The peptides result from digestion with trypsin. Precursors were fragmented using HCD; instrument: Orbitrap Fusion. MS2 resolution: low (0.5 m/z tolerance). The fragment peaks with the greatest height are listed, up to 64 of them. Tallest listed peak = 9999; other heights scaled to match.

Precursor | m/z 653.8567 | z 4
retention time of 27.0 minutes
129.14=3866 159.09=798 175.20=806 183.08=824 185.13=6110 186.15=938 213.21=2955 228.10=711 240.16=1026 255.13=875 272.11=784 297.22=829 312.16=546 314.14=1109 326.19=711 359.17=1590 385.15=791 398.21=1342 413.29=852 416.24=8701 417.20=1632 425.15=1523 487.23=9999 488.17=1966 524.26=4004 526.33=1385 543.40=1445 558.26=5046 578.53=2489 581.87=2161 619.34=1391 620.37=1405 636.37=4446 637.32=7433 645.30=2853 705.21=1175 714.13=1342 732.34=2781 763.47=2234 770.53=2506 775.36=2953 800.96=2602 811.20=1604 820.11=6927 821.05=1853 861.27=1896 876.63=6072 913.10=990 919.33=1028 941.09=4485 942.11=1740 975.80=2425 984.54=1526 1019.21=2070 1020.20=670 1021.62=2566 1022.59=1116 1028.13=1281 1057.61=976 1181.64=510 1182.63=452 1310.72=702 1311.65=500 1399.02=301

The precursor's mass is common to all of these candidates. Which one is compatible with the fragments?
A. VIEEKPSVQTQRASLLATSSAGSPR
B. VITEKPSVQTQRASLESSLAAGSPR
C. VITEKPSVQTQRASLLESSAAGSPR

Choice C, VITEKPSVQTQRASLLESSAAGSPR.

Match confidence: firm
Peak assignments: 175.20 y1 | 185.13 a2 | 213.21 b2 | 255.13 y2-NH3 | 272.11 y2 | 314.14 b3 | 359.17 y3 | 398.21 y4-H2O | 416.24 y4 | 417.20 y4 isotope | 425.15 b4-H2O | 487.23 y5 | 488.17 y5 isotope | 558.26 y6 | 620.37 y18(3+) | 645.30 y7 | 732.34 y8 | 763.47 b14(2+) | 800.96 y23(3+) | 820.11 b15(2+) | 861.27 y9 | 876.63 b16(2+) | 941.09 b17(2+) | 984.54 b18(2+) | 1019.21 b19-H2O(2+) | 1021.62 y20(2+) | 1028.13 b19(2+)